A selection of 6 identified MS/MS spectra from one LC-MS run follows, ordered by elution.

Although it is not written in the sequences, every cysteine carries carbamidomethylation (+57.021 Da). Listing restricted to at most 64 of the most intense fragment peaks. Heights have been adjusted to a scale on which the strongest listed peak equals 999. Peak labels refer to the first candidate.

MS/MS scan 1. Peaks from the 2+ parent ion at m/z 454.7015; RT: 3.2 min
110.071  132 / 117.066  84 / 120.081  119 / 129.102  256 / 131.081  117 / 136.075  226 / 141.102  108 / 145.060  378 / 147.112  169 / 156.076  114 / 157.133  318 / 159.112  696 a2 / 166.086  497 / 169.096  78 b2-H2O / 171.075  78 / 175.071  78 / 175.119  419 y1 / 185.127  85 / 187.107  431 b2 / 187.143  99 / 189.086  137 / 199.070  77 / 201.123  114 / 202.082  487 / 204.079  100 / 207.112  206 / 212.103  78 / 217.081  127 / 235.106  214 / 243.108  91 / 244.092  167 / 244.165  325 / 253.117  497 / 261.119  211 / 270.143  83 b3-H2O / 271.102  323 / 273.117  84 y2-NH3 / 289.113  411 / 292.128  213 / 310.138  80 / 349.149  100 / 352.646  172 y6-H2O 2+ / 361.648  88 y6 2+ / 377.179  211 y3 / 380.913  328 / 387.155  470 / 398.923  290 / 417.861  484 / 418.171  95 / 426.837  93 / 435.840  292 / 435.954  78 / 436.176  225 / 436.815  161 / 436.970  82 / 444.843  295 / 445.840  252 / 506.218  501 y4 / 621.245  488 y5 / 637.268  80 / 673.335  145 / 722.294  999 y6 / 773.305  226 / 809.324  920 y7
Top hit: VSTDESDR (99%)
Mass error: +0.2 ppm
Taxon: Arabidopsis thaliana

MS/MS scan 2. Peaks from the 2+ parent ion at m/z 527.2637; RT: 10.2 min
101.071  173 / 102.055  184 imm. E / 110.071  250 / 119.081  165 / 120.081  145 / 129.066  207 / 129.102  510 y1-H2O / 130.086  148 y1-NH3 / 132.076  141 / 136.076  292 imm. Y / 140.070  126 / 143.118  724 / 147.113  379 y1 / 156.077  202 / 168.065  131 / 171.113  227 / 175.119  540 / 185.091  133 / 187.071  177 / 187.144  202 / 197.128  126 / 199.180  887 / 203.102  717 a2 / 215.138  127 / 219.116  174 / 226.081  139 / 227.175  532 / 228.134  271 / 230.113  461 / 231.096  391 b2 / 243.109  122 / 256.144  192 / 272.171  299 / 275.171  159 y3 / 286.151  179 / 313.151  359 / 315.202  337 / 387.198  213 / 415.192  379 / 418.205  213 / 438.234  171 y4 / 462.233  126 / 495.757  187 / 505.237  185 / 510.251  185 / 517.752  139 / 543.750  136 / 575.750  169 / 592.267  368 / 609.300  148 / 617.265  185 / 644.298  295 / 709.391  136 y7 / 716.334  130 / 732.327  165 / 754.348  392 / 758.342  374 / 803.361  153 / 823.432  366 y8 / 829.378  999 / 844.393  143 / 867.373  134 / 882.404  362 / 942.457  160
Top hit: TENGTLYGAK (99%)
Mass error: -0.9 ppm

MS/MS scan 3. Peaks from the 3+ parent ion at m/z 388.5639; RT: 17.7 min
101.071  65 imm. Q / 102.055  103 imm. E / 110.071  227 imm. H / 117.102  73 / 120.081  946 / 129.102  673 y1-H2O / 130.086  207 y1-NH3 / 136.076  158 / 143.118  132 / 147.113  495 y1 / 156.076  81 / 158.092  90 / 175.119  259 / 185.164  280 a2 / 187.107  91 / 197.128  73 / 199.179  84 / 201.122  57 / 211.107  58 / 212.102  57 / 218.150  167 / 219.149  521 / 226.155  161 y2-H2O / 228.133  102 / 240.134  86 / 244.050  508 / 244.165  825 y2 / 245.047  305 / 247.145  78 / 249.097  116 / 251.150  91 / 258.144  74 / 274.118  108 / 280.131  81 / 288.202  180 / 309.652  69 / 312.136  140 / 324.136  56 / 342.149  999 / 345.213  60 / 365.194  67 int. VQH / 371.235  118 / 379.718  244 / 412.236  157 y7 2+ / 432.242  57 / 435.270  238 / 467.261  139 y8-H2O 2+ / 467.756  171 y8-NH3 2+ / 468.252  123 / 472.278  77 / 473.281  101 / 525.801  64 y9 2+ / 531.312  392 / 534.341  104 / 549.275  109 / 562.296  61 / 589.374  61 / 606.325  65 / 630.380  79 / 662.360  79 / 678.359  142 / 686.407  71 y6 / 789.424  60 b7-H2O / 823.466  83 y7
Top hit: IVQHLESIPK (99%)
Mass error: -1.0 ppm

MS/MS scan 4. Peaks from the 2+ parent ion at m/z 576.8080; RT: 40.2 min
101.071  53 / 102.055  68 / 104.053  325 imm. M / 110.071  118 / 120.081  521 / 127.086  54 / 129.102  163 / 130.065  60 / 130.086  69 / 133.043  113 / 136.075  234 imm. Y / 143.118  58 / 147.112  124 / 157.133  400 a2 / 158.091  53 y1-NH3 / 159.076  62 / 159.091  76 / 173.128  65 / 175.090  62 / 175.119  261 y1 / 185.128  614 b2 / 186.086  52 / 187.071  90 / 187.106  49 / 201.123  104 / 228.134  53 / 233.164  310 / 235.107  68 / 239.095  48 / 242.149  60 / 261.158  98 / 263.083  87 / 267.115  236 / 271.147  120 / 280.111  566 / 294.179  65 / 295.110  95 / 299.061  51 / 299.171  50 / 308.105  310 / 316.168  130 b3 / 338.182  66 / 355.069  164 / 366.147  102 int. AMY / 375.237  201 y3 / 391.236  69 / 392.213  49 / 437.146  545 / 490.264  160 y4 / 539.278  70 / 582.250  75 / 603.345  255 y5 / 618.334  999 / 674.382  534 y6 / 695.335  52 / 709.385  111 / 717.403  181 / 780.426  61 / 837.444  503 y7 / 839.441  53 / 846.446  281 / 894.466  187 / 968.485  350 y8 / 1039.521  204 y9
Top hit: IAMYAIDSLR (99%)
Mass error: +0.5 ppm
Likely interfering peptide: CFEVPFAAGR (2+, m/z 577.28): b2 308.105; b3 437.146; y6 618.334; y7 717.403; y8 846.446

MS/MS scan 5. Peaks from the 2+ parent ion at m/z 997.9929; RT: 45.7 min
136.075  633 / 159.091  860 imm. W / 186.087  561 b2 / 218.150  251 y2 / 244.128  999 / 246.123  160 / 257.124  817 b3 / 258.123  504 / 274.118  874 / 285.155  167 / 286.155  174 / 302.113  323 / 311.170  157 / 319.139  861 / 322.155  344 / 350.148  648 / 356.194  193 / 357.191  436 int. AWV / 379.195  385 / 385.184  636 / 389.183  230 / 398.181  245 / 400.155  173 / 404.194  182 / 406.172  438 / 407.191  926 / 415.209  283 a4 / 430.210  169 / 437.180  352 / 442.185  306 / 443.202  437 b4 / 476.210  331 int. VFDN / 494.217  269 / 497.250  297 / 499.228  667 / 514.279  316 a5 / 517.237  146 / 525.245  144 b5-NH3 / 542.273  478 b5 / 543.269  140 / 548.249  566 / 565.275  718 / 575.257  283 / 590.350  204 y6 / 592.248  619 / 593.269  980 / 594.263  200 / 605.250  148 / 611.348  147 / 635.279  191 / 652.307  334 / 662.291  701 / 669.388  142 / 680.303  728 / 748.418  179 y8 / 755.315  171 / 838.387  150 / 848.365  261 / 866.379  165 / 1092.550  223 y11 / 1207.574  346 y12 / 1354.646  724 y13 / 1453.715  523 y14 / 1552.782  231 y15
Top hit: GQAWVVFDNTESASTAIAK (99%)
Mass error: -1.6 ppm
Taxon: Arabidopsis thaliana

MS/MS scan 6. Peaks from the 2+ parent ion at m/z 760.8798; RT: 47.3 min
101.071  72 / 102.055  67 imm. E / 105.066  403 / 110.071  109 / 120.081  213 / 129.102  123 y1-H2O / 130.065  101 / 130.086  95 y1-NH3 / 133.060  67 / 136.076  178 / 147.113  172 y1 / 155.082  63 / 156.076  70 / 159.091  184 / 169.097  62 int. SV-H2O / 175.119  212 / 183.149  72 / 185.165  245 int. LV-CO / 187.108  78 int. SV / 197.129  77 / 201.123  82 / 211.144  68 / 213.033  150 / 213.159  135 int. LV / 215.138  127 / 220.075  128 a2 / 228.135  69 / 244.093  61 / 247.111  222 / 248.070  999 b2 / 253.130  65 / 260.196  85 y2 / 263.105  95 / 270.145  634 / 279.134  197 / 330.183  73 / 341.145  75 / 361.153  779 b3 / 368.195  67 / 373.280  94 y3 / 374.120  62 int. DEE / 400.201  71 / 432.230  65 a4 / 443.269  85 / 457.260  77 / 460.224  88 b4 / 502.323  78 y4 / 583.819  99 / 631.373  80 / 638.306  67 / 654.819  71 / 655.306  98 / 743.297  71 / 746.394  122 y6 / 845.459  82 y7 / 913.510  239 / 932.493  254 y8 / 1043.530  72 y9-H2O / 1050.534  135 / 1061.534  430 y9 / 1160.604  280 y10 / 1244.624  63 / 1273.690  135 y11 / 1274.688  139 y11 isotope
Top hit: SCLVESVDEELLK (99%)
Mass error: +0.7 ppm

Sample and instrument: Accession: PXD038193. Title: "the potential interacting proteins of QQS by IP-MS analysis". This one is from Arabidopsis thaliana. Anthers at flower stages 12-15 were collected; proteins were immunoprecipitated via the FLAG or GFP tag and analysed by LC-MS/MS on an LTQ instrument. Conditions of this sample: material: anthers; time: flower stage 12-15; genotype: QQS overexpression (35S:QQS-GFP); extract: anti-GFP immunoprecipitation. The enzyme used for digestion was trypsin. Instrument: LTQ; fragmentation: HCD.